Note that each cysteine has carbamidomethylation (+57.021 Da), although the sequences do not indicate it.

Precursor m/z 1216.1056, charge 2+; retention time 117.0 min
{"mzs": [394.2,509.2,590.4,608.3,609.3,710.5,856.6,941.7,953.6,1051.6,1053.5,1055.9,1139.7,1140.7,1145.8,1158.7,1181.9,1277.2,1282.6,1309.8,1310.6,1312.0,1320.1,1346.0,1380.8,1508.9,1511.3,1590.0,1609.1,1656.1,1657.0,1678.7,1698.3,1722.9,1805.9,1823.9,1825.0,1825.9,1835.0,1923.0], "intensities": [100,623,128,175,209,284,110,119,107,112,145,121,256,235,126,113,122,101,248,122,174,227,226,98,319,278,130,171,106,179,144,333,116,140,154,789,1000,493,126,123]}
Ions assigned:
ion	m/z
b3	394.2
b4	509.2
b5-H2O	590.4
b5	608.3
y5	710.5
b9	1051.6
b19(2+)	1055.9
y9	1139.7
y11	1309.8
y12	1380.8
y13	1508.9
y16-H2O	1805.9
y16	1823.9
y16+i	1825.0
b17	1835.0
y17	1923.0
Ranked matches:
1) [Formyl]-HVEDVPAFQALGSLNDLQFFR 0.90
Modified residues: formylation on the N-terminus; Theoretical neutral mass: 2430.1968 Da; Precursor error: -0.1 ppm; Share of listed intensity explained: 53%; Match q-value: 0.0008; From protein: Zinc-alpha-2-glycoprotein (AZGP1, P25311); Position in protein: 40-60; Taxon: Homo sapiens; Neutral mass: 2430.197 Da; Order not fixed by the main ion series: H1-E3, P6-F8, L11-G12, S13-D16, Q18-F19, F20-R21

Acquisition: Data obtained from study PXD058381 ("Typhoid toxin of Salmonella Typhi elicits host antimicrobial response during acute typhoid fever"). The sample material stems from Homo sapiens. Conditions of this sample: material: blood plasma, immunodepleted of 14 abundant proteins. The proteins had been digested by trypsin. Acquisition: CID on LTQ Orbitrap Elite. The fragment scans are low resolution (about ±0.5 m/z).